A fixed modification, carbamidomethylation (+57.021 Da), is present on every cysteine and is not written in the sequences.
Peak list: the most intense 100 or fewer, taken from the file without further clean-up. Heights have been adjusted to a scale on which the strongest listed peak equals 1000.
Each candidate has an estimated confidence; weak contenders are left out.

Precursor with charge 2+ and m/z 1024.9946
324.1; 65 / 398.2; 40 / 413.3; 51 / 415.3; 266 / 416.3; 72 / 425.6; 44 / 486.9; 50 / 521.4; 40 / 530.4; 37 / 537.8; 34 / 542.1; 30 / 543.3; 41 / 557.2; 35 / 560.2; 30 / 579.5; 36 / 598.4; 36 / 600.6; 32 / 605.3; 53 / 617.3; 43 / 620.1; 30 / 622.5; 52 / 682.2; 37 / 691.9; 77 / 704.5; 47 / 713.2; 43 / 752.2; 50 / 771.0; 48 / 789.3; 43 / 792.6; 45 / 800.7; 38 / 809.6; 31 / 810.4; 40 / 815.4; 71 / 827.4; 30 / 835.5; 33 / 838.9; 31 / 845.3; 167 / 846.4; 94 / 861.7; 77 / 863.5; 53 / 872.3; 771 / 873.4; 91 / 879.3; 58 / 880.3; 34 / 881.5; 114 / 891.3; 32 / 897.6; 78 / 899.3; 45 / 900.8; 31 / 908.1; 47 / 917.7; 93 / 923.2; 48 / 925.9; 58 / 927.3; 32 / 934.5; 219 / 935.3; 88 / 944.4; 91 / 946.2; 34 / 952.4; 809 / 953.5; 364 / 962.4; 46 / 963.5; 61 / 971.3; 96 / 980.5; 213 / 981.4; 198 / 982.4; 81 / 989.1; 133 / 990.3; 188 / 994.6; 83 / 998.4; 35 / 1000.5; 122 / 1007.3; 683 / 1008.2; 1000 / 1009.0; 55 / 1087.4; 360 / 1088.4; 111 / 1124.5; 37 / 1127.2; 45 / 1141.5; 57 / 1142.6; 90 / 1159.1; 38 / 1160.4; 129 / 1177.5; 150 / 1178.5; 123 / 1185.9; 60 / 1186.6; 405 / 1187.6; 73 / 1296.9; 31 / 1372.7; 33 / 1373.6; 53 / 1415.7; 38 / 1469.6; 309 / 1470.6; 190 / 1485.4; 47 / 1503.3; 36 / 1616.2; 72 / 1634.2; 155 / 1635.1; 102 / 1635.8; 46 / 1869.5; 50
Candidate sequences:
#1 GFSSSNPSVVSQPASSDPHR(+6.02) (prob. 99%)
Modified residues: a heavy SILAC label on R20; Monoisotopic mass: 2047.9655 Da; Mass error: +4.5 ppm; Intensity explained: 34%; Cleavages seen: 10 of 19; Residues whose order the peaks leave open: G1-N6, S8-V9, P13-A14, P18-R20
Peak annotations: y(3)-NH3 398.2; y(3) 415.3; y(3) 13C 416.3; y(4) 530.4; y(5) 617.3; y(6) 704.5; a(9) 835.5; b(9)-H2O 845.3; b(9) 863.5; y(8) 872.3; y(8) 13C 873.4; b(10)-H2O 944.4; b(10) 962.4; y(9) 1000.5; y(10) 1087.4; y(10) 13C 1088.4; b(12)-NH3 1160.4; b(12) 1177.5; b(12) 13C 1178.5; y(11) 1186.6; y(11) 13C 1187.6; y(13) 1372.7; b(15)-NH3 1415.7; y(14) 1469.6; y(14) 13C 1470.6

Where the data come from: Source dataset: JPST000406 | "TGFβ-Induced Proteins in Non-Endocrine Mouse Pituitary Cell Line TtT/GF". The analysed material came from Mus musculus. Proteolysis: trypsin. These spectra were measured on LTQ Orbitrap. The fragment scans are low resolution (about ±0.5 m/z).